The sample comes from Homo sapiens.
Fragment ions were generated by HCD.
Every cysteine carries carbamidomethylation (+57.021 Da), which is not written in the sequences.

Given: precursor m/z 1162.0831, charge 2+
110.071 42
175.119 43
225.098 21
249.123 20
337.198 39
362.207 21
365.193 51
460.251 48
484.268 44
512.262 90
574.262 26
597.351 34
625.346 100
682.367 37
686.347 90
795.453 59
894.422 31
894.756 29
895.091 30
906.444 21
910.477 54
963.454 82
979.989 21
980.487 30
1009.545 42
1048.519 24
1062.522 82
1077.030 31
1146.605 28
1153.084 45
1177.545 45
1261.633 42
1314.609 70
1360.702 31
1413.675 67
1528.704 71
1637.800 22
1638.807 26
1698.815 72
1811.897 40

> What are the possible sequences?
GLGHFLGIDVHDVGGYPEGVER [99%]

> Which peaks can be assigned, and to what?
{"imm H": 110.07, "y1": 175.12, "a4": 337.20, "b4": 365.19, "y4": 460.25, "a5": 484.27, "b5": 512.26, "a6": 597.35, "b6": 625.35, "b7": 682.37, "y6": 686.35, "b8": 795.45, "b9": 910.48, "y9": 963.45, "y18 2+": 979.99, "y18 2+ isotope": 980.49, "b10": 1009.55, "y19 2+": 1048.52, "y10": 1062.52, "y20 2+": 1077.03, "b11": 1146.61, "y11": 1177.55, "b12": 1261.63, "y12": 1314.61, "b13": 1360.70, "y13": 1413.68, "y14": 1528.70, "b16": 1637.80, "b16 isotope": 1638.81, "y16": 1698.82, "y17": 1811.90}

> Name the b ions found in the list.
b4, b5, b6, b7, b8, b9, b10, b11, b12, b13 and b16.

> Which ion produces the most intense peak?
The identity of the m/z 625.346 peak is b6: the first 6 residues (GLGHFL), charge 1+.

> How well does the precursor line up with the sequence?
Theoretical m/z 1162.0769; mass error +5.3 ppm.

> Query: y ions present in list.
y1, y4, y6, y9, y10, y11, y12, y13, y14, y16, y17, y18, y19 and y20.